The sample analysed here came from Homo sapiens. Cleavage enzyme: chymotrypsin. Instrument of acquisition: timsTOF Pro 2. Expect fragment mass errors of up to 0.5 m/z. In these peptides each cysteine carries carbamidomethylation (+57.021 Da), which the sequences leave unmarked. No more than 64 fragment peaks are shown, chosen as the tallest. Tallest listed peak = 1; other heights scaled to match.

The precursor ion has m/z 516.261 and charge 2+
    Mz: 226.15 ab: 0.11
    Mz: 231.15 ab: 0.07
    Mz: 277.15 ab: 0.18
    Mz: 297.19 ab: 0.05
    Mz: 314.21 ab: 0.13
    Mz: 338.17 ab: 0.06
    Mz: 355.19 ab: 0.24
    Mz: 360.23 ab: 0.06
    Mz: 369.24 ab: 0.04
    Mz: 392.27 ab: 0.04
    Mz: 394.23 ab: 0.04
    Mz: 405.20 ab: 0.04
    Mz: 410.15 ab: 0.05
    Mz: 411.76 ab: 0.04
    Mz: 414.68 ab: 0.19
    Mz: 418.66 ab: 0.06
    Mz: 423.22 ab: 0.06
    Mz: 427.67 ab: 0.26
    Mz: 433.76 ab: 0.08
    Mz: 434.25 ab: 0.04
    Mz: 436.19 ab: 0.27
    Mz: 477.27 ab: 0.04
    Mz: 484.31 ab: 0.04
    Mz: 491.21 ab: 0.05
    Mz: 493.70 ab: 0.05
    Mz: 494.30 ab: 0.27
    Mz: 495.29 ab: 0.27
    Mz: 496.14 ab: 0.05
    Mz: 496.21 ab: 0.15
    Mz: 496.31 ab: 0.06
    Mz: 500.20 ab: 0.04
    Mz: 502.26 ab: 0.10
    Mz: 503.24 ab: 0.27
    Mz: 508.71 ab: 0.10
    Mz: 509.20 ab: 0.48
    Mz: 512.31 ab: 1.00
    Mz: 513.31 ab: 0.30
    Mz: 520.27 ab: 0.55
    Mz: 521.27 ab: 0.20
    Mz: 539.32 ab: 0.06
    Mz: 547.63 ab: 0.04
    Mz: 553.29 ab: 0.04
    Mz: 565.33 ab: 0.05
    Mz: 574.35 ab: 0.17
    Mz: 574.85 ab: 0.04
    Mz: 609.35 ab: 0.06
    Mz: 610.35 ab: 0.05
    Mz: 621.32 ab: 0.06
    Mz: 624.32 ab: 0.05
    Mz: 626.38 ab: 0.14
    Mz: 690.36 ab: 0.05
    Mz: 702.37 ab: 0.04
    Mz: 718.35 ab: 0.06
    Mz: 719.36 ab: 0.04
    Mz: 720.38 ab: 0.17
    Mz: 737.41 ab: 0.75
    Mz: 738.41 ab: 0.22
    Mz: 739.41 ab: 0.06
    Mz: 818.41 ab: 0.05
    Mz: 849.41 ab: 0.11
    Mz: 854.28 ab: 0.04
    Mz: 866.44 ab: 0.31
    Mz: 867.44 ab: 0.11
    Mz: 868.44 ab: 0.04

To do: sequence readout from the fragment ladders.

The precursor sits at m/z 516.261 with charge 2+, so the neutral mass is 1030.507 Da.

Reading the y ions from the C-terminus, with water plus a proton (19.018) as the start:
y 423.22: +404.20 = an open gap
y 520.27: +97.05 = P
y 621.32: +101.05 = T
y 718.35: +97.03 = P
End of the y ladder to MH+: 313.16 = an open gap

b-ion ladder, read starting at the N-terminus, from a single proton (1.007):
b 314.21: +313.20 = an open gap
b 512.31: +198.10 = a gap that could be P + T, or V + V
b 609.35: +97.04 = P
b 737.41: +128.06 = K/Q
b 866.44: +129.03 = E
Remaining mass between the last b ion and MH+ - H2O: 147.06 = F

Result: <gap 313.20>PTP(K/Q)EF, incomplete where a mass is shown.

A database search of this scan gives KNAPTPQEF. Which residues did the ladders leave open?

313.20 Da is KNA, whose residues add up to 313.175.
Peptide mass: 1030.508 Da (calculated).

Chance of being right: 99%
Ions assigned: [(226.15, "b2-NH3"), (277.15, "y2-H2O"), (297.19, "b3-NH3"), (314.21, "b3"), (394.23, "b4-NH3"), (405.20, "y3-H2O"), (423.22, "y3"), (484.31, "a5"), (494.30, "b5-H2O"), (502.26, "y4-H2O"), (503.24, "y4-NH3"), (512.31, "b5"), (513.31, "b5 M+1"), (520.27, "y4"), (521.27, "y4 M+1"), (609.35, "b6"), (621.32, "y5"), (718.35, "y6"), (720.38, "b7-NH3"), (737.41, "b7"), (738.41, "b7 M+1"), (849.41, "b8-NH3"), (866.44, "b8"), (867.44, "b8 M+1")]